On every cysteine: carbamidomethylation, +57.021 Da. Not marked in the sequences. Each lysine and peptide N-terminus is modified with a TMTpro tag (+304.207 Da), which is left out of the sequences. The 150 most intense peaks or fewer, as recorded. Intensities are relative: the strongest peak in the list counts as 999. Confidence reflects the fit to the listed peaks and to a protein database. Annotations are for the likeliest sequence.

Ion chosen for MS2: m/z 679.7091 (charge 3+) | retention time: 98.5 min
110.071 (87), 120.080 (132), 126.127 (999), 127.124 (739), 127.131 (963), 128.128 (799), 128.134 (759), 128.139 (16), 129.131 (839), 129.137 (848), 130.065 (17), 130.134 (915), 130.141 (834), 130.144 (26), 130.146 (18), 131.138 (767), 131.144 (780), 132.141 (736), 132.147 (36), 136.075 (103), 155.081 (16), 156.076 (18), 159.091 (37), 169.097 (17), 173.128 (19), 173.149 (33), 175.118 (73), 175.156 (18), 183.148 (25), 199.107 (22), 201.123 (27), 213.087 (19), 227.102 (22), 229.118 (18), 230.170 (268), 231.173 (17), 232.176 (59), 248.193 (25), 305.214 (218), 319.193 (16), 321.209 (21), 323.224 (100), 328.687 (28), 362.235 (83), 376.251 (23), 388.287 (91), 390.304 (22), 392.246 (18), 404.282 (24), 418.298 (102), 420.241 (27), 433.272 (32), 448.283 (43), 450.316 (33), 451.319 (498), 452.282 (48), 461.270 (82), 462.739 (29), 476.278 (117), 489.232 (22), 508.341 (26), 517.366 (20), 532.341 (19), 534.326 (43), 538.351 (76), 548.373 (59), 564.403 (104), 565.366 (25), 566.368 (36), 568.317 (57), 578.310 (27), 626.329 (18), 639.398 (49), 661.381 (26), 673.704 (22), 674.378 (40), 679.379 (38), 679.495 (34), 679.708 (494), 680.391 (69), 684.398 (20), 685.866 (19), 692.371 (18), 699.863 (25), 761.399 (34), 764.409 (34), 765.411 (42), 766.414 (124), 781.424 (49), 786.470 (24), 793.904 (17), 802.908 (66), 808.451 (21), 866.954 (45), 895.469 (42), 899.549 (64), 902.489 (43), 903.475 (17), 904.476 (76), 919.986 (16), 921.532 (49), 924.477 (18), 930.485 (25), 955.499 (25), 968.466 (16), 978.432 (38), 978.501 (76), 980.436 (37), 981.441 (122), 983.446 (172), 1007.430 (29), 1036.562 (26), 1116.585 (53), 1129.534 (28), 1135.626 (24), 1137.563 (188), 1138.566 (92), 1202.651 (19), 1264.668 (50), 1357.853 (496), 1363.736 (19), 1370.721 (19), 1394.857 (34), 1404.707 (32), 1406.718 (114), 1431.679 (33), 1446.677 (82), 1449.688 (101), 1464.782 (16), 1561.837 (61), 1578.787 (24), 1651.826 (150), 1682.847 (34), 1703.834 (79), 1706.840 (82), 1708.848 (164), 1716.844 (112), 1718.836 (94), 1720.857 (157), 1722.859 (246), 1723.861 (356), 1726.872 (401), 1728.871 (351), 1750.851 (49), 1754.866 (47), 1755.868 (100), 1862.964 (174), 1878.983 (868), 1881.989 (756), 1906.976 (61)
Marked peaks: -
Best hit: unassigned

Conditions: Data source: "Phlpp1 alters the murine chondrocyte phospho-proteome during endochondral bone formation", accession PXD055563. Sample from Mus musculus. Recorded for this sample: material: chondrocytes; extract: total protein (unenriched); fraction: 05. The protease used was trypsin. Measurements were performed with Orbitrap Fusion Lumos as the instrument.